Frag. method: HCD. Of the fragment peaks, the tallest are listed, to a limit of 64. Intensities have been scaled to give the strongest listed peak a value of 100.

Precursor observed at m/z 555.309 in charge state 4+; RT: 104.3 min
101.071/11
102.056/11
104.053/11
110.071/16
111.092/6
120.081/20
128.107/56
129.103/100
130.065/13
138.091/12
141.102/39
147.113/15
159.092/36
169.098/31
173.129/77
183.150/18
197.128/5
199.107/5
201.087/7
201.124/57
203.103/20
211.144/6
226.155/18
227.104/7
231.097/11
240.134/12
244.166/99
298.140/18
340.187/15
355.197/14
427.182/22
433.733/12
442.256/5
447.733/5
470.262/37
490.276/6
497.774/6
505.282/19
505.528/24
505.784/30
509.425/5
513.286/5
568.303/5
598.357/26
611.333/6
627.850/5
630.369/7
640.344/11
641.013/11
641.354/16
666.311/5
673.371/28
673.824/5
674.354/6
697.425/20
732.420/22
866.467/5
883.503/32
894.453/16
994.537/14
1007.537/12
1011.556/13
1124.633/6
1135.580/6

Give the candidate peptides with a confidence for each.
VTPAEEKPIEIQWVKPEPK (very high)

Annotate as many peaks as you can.
  129.103 y1-H2O
  244.166 y2
  173.129 a2
  201.124 b2
  141.102 internal PA-CO
  470.262 y4
  159.092 W immonium
  883.503 y7
  169.098 internal PA
  673.371 y17+++
  598.357 y5
  505.528 y17++++ M+1
  427.182 internal PAEE
  732.420 y12++
  697.425 y6
  505.282 y17++++
  226.155 y2-H2O
  298.140 internal PAE
  183.150 internal PI-CO
  340.187 internal PIE
  147.113 y1
  355.197 y3-H2O
  994.537 y8-NH3
  1011.556 y8
  641.013 y16+++
  101.071 Q immonium
  102.056 E immonium
  201.087 internal AE
  227.104 internal PE
  211.144 internal PI
  497.774 y8-NH3++
  442.256 y7++
  199.107 internal TP